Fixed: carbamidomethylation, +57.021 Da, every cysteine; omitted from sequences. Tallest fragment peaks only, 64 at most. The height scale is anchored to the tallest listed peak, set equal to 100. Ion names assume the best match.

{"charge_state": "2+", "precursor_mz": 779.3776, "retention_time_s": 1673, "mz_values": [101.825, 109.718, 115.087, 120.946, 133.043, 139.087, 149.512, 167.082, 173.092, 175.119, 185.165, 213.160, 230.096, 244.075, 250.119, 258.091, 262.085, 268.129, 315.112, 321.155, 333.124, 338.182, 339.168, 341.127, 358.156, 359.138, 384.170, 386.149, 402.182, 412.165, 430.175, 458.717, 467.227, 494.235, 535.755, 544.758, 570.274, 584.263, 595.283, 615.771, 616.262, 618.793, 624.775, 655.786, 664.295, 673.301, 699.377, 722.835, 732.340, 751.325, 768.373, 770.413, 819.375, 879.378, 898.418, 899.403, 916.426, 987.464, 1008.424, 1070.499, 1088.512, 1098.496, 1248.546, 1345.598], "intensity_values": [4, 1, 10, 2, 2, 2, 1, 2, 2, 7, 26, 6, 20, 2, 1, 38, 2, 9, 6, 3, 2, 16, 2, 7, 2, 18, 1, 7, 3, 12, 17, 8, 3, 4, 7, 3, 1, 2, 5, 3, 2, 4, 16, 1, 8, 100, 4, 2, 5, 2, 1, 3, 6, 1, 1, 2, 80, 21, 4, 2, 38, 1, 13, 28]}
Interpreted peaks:
175.119,y1 +R
338.182,y2 +Y
467.227,y3 +E
595.283,y4 +Q
732.340,y5 +H
819.375,y6 +S
916.426,y7 +P
458.717,y7++
987.464,y8 +A
494.235,y8++
1088.512,y9 +T
544.758,y9++
1248.546,y10 +C
624.775,y10++
1345.598,y11 +P
673.301,y11++
722.835,y12++ +V
213.160,b2 +LV
321.155,y2-NH3
898.418,y7-H2O
899.403,y7-NH3
1070.499,y9-H2O
535.755,y9-H2O++
615.771,y10-H2O++
616.262,y10-NH3++
664.295,y11-H2O++
185.165,a2
173.092,internal TA
230.096,internal PC-CO
244.075,internal CT-H2O
258.091,internal PC
262.085,internal CT
315.112,internal CTA-H2O
333.124,internal CTA
341.127,internal PCT-H2O
359.138,internal PCT
430.175,internal PCTA
133.043,imm C(cam)
Candidate peptides:
1) LVPCTAPSHQEYR, very high
Modifications: only the fixed ones
Molecular formula: C67H104N20O21S
Bonds covered: 12 of 12
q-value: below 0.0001
Precursor neutral mass: 1556.741 Da

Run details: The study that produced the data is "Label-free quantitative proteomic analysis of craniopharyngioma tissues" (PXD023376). In terms of species, the sample is from Homo sapiens. Recorded for this sample: material: tumor tissue; clinical group: adamantinomatous craniopharyngioma. Proteins were cut into peptides with trypsin. For these measurements the instrument was Q Exactive Plus and fragmentation was done by HCD.